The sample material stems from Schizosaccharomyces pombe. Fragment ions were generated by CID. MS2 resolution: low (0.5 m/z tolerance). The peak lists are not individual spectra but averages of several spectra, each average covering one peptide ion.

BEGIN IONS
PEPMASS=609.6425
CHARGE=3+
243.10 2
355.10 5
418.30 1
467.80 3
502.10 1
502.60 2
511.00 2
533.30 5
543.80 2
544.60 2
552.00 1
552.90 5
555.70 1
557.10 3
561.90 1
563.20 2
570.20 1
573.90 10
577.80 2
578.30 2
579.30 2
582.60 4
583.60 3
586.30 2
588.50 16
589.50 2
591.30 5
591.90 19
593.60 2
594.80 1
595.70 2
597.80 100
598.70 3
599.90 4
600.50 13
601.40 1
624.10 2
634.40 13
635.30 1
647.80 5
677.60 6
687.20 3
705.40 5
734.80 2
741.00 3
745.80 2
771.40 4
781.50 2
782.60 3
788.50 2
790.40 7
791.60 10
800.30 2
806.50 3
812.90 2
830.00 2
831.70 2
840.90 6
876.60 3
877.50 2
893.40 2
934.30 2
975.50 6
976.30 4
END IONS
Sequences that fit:
#1 VQINGTSAYSTATDAVTK, probability 99%
Modified residues: none
Elemental formula: C77H127N21O30
Protein match: Nucleolar protein 58 (nop58, Q9P7S7)
Residues: 419-436
Protein's organism: Schizosaccharomyces pombe
Stretches of unproven order: V1-A8, D14-A15
Peak assignments: {"b12-H2O²⁺": 588.50, "y6": 634.40, "y16-H2O²⁺": 791.60, "b16²⁺": 790.40, "b17²⁺": 840.90, "y7": 705.40, "b13²⁺": 647.80, "y5": 533.30, "b8": 771.40, "y8": 806.50, "b9²⁺": 467.80, "b15²⁺": 741.00, "y9": 893.40, "y6 M+1": 635.30}